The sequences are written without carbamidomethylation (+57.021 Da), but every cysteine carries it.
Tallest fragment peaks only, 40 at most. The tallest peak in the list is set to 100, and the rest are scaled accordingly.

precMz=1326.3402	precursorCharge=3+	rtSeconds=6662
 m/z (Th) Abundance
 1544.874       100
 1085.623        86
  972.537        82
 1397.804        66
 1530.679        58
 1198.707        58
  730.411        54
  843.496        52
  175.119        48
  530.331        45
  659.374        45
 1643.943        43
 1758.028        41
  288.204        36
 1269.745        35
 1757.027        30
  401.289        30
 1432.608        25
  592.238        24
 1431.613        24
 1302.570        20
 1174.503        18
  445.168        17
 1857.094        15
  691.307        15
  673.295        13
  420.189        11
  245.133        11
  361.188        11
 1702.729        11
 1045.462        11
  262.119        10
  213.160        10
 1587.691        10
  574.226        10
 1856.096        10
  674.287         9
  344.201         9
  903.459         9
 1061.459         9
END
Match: MIVMASHM[Oxidation]QEQEVGDGTNFVLVFAGALLELAEELLR (prob. 0.55); MIVM[Oxidation]ASHMQEQEVGDGTNFVLVFAGALLELAEELLR (prob. 0.45)
Protein match: T-complex protein 1 subunit theta (CCT8, P50990); Observed mass: 3975.999 Da
Fragment annotation (top candidate): 1544.874 y14, 1085.623 y9, 972.537 y8, 1397.804 y13, 1530.679 b13, 1198.707 y10, 730.411 y6, 843.496 y7, 175.119 y1, 530.331 y4, 659.374 y5, 1643.943 y15, 1758.028 y16 isotope, 288.204 y2, 1269.745 y11, 1757.027 y16, 401.289 y3, 1432.608 b12 isotope, 1431.613 b12, 1302.570 b11, 1174.503 b10, 1857.094 y17 isotope, 420.189 int(GTNF), 245.133 b2, 361.188 int(NFV), 1702.729 b15, 1045.462 b9, 262.119 int(NF), 213.160 int(IV), 1587.691 b14, 1856.096 y17, 344.201 b3, 1061.459 b19 2+

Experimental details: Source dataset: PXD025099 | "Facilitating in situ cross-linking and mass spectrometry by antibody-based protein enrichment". Origin (species): Homo sapiens. The sample: material: cells; treatment: in situ cross-linking with DSS; extract: anti-CCT antibody immunoprecipitation. The enzyme used for digestion was trypsin. For these measurements the instrument was Q Exactive HF and fragmentation was done by HCD.